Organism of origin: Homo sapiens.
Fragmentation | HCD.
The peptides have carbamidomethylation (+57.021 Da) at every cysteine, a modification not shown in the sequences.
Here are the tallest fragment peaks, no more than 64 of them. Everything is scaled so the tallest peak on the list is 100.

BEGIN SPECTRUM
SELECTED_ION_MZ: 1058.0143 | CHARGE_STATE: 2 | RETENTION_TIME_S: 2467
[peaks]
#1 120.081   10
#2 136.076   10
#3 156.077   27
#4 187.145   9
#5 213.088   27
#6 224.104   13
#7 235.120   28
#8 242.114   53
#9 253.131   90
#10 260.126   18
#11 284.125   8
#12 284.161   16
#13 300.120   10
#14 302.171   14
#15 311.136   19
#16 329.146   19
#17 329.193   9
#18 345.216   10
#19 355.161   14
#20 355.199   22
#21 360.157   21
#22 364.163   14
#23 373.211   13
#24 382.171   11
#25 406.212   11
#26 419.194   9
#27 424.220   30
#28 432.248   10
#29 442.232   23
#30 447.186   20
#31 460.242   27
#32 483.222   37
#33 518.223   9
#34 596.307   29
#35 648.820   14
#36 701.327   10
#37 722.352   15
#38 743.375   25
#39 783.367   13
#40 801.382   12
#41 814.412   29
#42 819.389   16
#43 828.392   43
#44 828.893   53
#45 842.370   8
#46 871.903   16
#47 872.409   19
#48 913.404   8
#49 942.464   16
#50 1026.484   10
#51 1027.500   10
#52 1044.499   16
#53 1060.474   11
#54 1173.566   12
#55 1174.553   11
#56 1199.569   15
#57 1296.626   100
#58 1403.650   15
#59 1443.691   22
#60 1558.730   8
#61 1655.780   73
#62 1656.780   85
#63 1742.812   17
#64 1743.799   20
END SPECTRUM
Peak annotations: y1 = 156.08 | y2 = 253.13 | y3 = 382.17 | y4 = 483.22 | y5 = 596.31 | y6 = 743.38 | y7 = 814.41 | y8 = 942.46 | y10 = 1199.57 | y11 = 1296.63 | y11^2+ = 648.82 | y12 = 1443.69 | y12^2+ = 722.35 | y13 = 1558.73 | y14 = 1655.78 | y14^2+ = 828.39 | y15 = 1742.81 | y15^2+ = 871.90 | b3 = 260.13 | b4 = 373.21 | b5 = 460.24 | b8 = 819.39 | y2-H2O = 235.12 | y3-H2O = 364.16 | b3-H2O = 242.11 | b4-H2O = 355.20 | b5-H2O = 442.23 | b8-H2O = 801.38 | a4 = 345.22 | a5 = 432.25 | int PD = 213.09 | int STL-H2O = 284.16 | int SPD = 300.12 | int STL = 302.17 | int PEQ = 355.16 | int PDF = 360.16 | int SPDF = 447.19 | int PEQQAF = 701.33 | immonium F = 120.08 | y14^2+ isotope = 828.89 | y15^2+ isotope = 872.41 | y14 isotope = 1656.78
Top candidate: ASTLSPDFPEQQAFLTQ[Deamidated]PH, 0.90
Formula: C95H139N23O32; Precursor mass error: +8.7 ppm; Intensity explained: 80%; Bonds covered: 15 of 18; Protein: E3 ubiquitin-protein ligase rififylin (RFFL, Q8WZ73); Residues: 148-166; Organism: Homo sapiens; Neutral mass: 2114.014 Da